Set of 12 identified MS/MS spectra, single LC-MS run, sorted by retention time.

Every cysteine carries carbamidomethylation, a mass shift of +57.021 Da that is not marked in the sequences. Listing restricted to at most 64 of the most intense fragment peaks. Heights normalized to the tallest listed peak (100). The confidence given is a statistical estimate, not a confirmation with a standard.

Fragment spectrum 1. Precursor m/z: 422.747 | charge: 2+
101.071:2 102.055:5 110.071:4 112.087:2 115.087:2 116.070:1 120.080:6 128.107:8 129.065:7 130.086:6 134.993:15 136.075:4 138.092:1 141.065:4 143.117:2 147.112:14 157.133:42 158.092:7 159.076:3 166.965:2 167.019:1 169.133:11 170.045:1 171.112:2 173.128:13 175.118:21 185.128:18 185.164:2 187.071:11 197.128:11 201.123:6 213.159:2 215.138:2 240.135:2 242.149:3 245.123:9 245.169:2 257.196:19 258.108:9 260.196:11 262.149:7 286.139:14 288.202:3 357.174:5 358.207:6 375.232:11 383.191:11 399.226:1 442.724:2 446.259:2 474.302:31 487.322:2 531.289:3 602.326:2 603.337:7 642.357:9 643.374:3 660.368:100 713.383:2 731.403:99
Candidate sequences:
1) IAGEVLSR - firm, 99%
Ion assignments:
* 175.12 = y1
* 262.15 = y2
* 375.23 = y3
* 474.30 = y4
* 603.34 = y5
* 660.37 = y6
* 731.40 = y7
* 185.13 = b2
* 242.15 = b3
* 158.09 = y1-NH3
* 245.12 = y2-NH3
* 358.21 = y3-NH3
* 642.36 = y6-H2O
* 713.38 = y7-H2O
* 157.13 = a2
* 101.07 = AG-CO internal
* 129.07 = AG internal
* 159.08 = GE-CO internal
* 173.13 = LS-CO internal
* 185.16 = VL-CO internal
* 187.07 = GE internal
* 201.12 = LS internal
* 213.16 = VL internal
* 258.11 = AGE internal
* 286.14 = GEV internal
* 357.17 = AGEV internal
* 102.06 = E immonium
* 112.09 = R-NH3 immonium

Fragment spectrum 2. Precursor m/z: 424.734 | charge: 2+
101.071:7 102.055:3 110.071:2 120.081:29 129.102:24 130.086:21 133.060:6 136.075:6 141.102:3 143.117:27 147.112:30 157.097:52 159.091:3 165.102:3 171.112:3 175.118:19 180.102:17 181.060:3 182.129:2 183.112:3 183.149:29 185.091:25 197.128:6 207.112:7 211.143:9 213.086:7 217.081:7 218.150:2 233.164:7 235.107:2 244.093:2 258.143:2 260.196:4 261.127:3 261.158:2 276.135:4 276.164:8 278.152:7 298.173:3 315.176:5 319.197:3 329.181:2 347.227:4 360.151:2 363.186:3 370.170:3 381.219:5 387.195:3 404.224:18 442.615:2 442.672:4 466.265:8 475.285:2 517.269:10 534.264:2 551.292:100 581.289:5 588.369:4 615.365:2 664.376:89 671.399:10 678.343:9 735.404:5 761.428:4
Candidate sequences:
1) SPLFQTR - firm, 99%
Ion assignments:
* 175.12 = y1
* 276.16 = y2
* 404.22 = y3
* 551.29 = y4
* 664.38 = y5
* 761.43 = y6
* 381.22 = y6^2
* 185.09 = b2
* 298.17 = b3
* 387.20 = y3-NH3
* 534.26 = y4-NH3
* 157.10 = a2
* 183.15 = PL-CO internal
* 211.14 = PL internal
* 233.16 = LF-CO internal
* 261.16 = LF internal
* 276.14 = FQ internal
* 101.07 = Q immonium
* 120.08 = F immonium
Probably co-isolated: IM(+15.99)LQSIK, charge 2, m/z 424.75; its peaks: y1 147.11, y2 260.20, b2 261.13, y3 347.23, y4 475.29, y5 588.37, y6 735.40

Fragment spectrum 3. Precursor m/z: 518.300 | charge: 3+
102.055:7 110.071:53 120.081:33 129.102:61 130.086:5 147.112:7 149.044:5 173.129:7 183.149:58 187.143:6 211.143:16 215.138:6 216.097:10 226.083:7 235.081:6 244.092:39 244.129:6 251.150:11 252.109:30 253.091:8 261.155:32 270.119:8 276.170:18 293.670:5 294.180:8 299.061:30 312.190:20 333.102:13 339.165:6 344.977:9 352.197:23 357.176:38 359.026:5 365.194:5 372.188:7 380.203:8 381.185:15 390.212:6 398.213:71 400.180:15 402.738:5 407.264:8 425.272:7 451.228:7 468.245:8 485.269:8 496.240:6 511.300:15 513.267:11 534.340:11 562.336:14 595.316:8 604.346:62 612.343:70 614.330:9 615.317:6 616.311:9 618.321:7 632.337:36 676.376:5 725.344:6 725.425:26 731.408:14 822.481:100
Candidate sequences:
1) FKNEIVPITIHNK - firm, 99%
Ion assignments:
* 147.11 = y1
* 261.16 = y2
* 398.21 = y3
* 511.30 = y4
* 612.34 = y5
* 725.43 = y6
* 822.48 = y7
* 276.17 = b2
* 390.21 = b3
* 632.34 = b5
* 731.41 = b6
* 129.10 = y1-H2O
* 130.09 = y1-NH3
* 244.13 = y2-NH3
* 380.20 = y3-H2O
* 381.19 = y3-NH3
* 595.32 = y5-NH3
* 402.74 = y7-H2O^2
* 614.33 = b5-H2O
* 615.32 = b5-NH3
* 604.35 = a5
* 183.15 = PI-CO internal
* 187.14 = IT-CO internal
* 211.14 = PI internal
* 215.14 = IT internal
* 216.10 = NE-CO internal
* 226.08 = NE-H2O internal
* 244.09 = NE internal
* 251.15 = IH internal
* 252.11 = HN internal
* 294.18 = PIT-H2O internal
* 312.19 = PIT internal
* 339.17 = NEI-H2O internal
* 352.20 = TIH internal
* 357.18 = NEI internal
* 365.19 = IHN internal
* 372.19 = KNE internal
* 425.27 = PITI internal
* 485.27 = KNEI internal
* 562.34 = PITIH internal
* 676.38 = PITIHN internal
* 102.06 = E immonium
* 110.07 = H immonium
* 120.08 = F immonium

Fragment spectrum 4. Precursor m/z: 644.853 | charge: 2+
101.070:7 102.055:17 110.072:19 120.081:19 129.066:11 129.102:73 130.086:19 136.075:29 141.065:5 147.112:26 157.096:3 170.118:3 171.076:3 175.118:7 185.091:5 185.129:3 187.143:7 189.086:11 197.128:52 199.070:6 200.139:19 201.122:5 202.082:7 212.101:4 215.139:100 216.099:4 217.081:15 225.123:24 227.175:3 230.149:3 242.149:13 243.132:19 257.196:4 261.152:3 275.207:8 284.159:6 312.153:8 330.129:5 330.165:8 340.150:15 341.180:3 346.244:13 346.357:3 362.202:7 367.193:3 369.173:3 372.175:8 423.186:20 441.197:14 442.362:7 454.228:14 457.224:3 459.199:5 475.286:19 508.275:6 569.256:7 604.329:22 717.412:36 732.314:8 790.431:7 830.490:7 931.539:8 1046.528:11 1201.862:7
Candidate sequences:
1) ELDTLIEEAKK - firm, 99%
Ion assignments:
* 147.11 = y1
* 275.21 = y2
* 346.24 = y3
* 475.29 = y4
* 604.33 = y5
* 717.41 = y6
* 830.49 = y7
* 931.54 = y8
* 243.13 = b2
* 129.10 = y1-H2O
* 130.09 = y1-NH3
* 257.20 = y2-H2O
* 225.12 = b2-H2O
* 340.15 = b3-H2O
* 441.20 = b4-H2O
* 102.06 = a1
* 215.14 = a2
* 330.17 = a3
* 189.09 = DT-CO internal
* 199.07 = DT-H2O internal
* 200.14 = AK internal
* 217.08 = DT internal
* 227.18 = LI internal
* 330.13 = EEA internal
* 372.18 = IEE internal

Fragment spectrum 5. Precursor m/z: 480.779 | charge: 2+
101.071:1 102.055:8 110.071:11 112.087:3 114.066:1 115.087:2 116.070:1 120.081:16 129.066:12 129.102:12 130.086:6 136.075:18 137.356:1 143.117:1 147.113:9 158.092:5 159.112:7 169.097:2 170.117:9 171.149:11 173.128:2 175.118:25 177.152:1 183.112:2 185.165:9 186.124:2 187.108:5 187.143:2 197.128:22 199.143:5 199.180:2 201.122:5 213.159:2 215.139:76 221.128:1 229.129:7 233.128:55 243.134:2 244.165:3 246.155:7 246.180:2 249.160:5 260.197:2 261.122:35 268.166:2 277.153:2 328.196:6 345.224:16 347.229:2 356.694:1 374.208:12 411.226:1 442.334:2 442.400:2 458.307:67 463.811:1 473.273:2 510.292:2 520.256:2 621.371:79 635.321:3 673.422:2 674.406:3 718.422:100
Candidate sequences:
1) EIPYIVAR - firm, 99%
Ion assignments:
* 175.12 = y1
* 246.16 = y2
* 345.22 = y3
* 458.31 = y4
* 621.37 = y5
* 718.42 = y6
* 243.13 = b2
* 158.09 = y1-NH3
* 229.13 = y2-NH3
* 328.20 = y3-NH3
* 102.06 = a1
* 215.14 = a2
* 185.17 = IV-CO internal
* 213.16 = IV internal
* 233.13 = PY-CO internal
* 249.16 = YI-CO internal
* 261.12 = PY internal
* 277.15 = YI internal
* 374.21 = IPY internal
* 473.27 = PYIV internal
* 112.09 = R-NH3 immonium
* 136.08 = Y immonium

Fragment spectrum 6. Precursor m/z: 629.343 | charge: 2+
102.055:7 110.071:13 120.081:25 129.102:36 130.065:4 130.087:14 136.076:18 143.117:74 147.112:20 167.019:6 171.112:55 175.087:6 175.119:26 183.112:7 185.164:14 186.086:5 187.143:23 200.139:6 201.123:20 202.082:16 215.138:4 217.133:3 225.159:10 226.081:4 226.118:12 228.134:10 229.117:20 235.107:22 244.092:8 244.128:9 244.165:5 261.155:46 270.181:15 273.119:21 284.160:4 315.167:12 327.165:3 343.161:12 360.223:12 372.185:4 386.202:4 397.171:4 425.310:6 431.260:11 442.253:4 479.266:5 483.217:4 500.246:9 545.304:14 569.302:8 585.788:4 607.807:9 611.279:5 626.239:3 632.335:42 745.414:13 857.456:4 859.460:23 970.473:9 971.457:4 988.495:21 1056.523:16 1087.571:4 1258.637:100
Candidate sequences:
1) GLVENLSNAVNK - firm, 99%
Ion assignments:
* 147.11 = y1
* 261.16 = y2
* 360.22 = y3
* 431.26 = y4
* 545.30 = y5
* 632.34 = y6
* 745.41 = y7
* 859.46 = y8
* 988.50 = y9
* 1087.57 = y10
* 171.11 = b2
* 270.18 = b3
* 129.10 = y1-H2O
* 130.09 = y1-NH3
* 244.13 = y2-NH3
* 143.12 = a2
* 273.12 = SNA internal
* 315.17 = NLS internal
* 343.16 = VEN internal
* 372.19 = SNAV internal
* 386.20 = LSNA internal
* 102.06 = E immonium

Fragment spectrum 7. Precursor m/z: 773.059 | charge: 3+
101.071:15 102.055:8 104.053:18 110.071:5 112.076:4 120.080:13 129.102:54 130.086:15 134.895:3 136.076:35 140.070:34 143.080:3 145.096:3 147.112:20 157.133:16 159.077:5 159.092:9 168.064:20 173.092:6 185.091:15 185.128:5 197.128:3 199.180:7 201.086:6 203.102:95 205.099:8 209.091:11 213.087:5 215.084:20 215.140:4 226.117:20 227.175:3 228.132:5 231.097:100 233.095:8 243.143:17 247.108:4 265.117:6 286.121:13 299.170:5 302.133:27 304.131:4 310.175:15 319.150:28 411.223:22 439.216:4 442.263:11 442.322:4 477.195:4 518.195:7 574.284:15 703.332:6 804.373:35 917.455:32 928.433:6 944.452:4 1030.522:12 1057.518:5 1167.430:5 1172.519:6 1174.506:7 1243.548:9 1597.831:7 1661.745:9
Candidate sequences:
1) TEALNKPM(+15.99)GTDILITEYTYK - good, 90%
Ion assignments:
* 147.11 = y1
* 310.18 = y2
* 411.22 = y3
* 574.28 = y4
* 703.33 = y5
* 804.37 = y6
* 917.46 = y7
* 231.10 = b2
* 302.13 = b3
* 129.10 = y1-H2O
* 130.09 = y1-NH3
* 213.09 = b2-H2O
* 203.10 = a2
* 157.13 = AL-CO internal
* 159.08 = GT internal
* 173.09 = EA-CO internal
* 185.13 = AL internal
* 197.13 = IT-H2O internal
* 199.18 = IL-CO internal
* 201.09 = EA internal
* 215.14 = IT internal
* 227.18 = IL internal
* 228.13 = LN internal
* 243.14 = NK internal
* 247.11 = YT-H2O internal
* 265.12 = YT internal
* 299.17 = ALN internal
* 102.06 = E immonium
* 104.05 = M immonium
* 136.08 = Y immonium

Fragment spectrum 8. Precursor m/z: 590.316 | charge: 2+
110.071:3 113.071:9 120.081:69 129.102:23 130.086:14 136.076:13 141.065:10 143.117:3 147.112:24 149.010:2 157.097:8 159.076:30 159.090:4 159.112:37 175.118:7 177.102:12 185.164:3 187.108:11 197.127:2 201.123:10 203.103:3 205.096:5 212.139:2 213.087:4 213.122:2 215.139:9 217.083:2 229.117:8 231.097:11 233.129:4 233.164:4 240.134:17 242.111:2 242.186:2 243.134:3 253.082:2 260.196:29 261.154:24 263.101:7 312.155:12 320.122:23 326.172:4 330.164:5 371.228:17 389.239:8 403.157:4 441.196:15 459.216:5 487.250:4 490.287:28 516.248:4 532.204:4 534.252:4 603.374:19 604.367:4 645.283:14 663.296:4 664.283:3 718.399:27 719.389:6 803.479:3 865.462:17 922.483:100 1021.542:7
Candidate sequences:
1) ASVGFDLTELK - firm, 99%
Ion assignments:
* 147.11 = y1
* 260.20 = y2
* 389.24 = y3
* 490.29 = y4
* 603.37 = y5
* 718.40 = y6
* 865.46 = y7
* 922.48 = y8
* 1021.54 = y9
* 159.08 = b2
* 129.10 = y1-H2O
* 130.09 = y1-NH3
* 242.19 = y2-H2O
* 371.23 = y3-H2O
* 141.07 = b2-H2O
* 240.13 = b3-H2O
* 157.10 = VG internal
* 159.11 = SV-CO internal
* 177.10 = GF-CO internal
* 187.11 = SV internal
* 197.13 = LT-H2O internal
* 201.12 = DL-CO internal
* 203.10 = TE-CO internal
* 205.10 = GF internal
* 213.09 = TE-H2O internal
* 215.14 = LT internal
* 229.12 = DL internal
* 231.10 = TE internal
* 243.13 = EL internal
* 263.10 = FD internal
* 312.16 = DLT-H2O internal
* 320.12 = GFD internal
* 330.16 = DLT internal
* 120.08 = F immonium

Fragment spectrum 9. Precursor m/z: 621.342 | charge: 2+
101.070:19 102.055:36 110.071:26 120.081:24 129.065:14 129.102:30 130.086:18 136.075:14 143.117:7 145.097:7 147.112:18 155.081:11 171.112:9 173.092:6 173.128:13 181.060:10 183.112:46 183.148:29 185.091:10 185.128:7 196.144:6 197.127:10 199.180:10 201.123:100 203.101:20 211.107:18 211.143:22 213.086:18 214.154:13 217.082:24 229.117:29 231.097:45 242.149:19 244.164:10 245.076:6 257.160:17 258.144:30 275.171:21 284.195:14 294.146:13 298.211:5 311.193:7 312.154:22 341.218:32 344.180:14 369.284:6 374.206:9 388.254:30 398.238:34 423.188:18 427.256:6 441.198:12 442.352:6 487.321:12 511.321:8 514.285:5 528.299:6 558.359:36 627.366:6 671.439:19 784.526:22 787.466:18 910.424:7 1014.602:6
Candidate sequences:
1) DEPLYIIGPPK - firm, 99%
Ion assignments:
* 147.11 = y1
* 244.16 = y2
* 341.22 = y3
* 398.24 = y4
* 511.32 = y5
* 787.47 = y7
* 245.08 = b2
* 129.10 = y1-H2O
* 130.09 = y1-NH3
* 217.08 = a2
* 102.06 = E immonium
* 136.08 = Y immonium
Probably co-isolated: EVTELIAVIQK, charge 2, m/z 621.87; its peaks: b2 229.12, y2 275.17, y3 388.25, y4 487.32, y5 558.36, y6 671.44, y7 784.53

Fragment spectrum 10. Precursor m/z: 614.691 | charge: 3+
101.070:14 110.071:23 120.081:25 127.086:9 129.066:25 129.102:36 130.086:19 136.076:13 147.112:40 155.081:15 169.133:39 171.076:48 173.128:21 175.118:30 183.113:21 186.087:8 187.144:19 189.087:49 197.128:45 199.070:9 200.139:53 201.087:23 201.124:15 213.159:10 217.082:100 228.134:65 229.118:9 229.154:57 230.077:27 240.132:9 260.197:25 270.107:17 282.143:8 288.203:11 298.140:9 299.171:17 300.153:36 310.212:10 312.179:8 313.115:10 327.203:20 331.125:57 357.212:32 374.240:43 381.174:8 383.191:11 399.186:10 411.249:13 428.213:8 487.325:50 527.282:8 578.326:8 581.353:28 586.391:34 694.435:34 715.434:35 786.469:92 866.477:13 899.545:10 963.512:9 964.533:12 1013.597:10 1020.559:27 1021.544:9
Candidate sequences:
1) QGLTPVIIGPGDLAVVHR - good, 90%
Ion assignments:
* 175.12 = y1
* 312.18 = y2
* 411.25 = y3
* 581.35 = y5
* 694.44 = y6
* 866.48 = y8
* 1020.56 = y10
* 186.09 = b2
* 299.17 = b3
* 282.14 = b3-NH3
* 383.19 = b4-NH3
* 578.33 = b6-H2O
* 101.07 = a1
* 110.07 = H immonium
Probably co-isolated: TDNLAEVLNLK, charge 2, m/z 615.34; its peaks: y1 147.11, b2 217.08, y2 260.20, b3 331.13, y3 374.24, y4 487.33, y5 586.39, y6 715.43, y7 786.47, y9 1013.60

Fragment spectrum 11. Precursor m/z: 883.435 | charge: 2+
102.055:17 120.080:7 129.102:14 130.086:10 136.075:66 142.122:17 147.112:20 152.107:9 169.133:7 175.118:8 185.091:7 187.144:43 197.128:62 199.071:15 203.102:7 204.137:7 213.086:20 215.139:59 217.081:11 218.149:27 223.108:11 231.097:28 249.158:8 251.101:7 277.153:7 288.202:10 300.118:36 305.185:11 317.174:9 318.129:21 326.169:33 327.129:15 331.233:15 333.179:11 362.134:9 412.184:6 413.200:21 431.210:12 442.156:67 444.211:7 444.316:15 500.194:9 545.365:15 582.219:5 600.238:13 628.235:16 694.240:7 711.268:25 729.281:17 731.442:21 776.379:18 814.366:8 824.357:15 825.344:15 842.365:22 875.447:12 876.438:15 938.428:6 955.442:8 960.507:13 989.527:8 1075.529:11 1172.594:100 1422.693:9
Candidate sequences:
1) LTESYPDNDWTLLAK - firm, 99%
Ion assignments:
* 147.11 = y1
* 218.15 = y2
* 331.23 = y3
* 444.32 = y4
* 545.37 = y5
* 731.44 = y6
* 960.51 = y8
* 1075.53 = y9
* 1172.59 = y10
* 1422.69 = y12
* 215.14 = b2
* 431.21 = b4
* 129.10 = y1-H2O
* 130.09 = y1-NH3
* 197.13 = b2-H2O
* 326.17 = b3-H2O
* 413.20 = b4-H2O
* 187.14 = a2
* 185.09 = PD-CO internal
* 199.07 = ES-H2O internal
* 203.10 = TE-CO internal
* 213.09 = PD internal
* 217.08 = ES internal
* 223.11 = SY-CO internal
* 231.10 = TE internal
* 251.10 = SY internal
* 300.12 = TES-H2O internal
* 318.13 = TES internal
* 327.13 = PDN internal
* 442.16 = PDND internal
* 628.24 = PDNDW internal
* 729.28 = PDNDWT internal
* 102.06 = E immonium
* 136.08 = Y immonium

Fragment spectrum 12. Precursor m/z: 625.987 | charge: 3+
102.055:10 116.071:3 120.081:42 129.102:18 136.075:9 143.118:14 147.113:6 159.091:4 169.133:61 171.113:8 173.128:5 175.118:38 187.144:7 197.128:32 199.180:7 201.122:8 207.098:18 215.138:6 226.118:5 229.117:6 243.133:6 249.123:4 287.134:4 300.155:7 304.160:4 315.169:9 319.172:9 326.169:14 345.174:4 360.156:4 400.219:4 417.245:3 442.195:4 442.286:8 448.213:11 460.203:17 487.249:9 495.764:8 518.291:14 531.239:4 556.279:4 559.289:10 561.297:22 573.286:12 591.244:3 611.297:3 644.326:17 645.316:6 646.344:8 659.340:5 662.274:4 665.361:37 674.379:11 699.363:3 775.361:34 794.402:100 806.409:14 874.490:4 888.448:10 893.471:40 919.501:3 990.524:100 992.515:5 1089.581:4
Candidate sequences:
1) AVISADNMEASLILESGR - good, 90%
Ion assignments:
* 175.12 = y1
* 319.17 = y3
* 448.21 = y4
* 561.30 = y5
* 674.38 = y6
* 874.49 = y8
* 171.11 = b2
* 143.12 = a2
* 102.06 = E immonium
Probably co-isolated: TDKDIAMIPVEFTIER, charge 3, m/z 626.66; its peaks: y2 304.16, b3 345.17, y3 417.25, b4 460.20, y4 518.29, b5 573.29, b6 644.33, y5 665.36, b7 775.36, y6 794.40, b8 888.45, y7 893.47, y8 990.52

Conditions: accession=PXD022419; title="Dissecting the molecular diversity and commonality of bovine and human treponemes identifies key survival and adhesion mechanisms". Sample details: material: cell pellet. The digest was prepared with trypsin. Acquisition instrument: Q Exactive.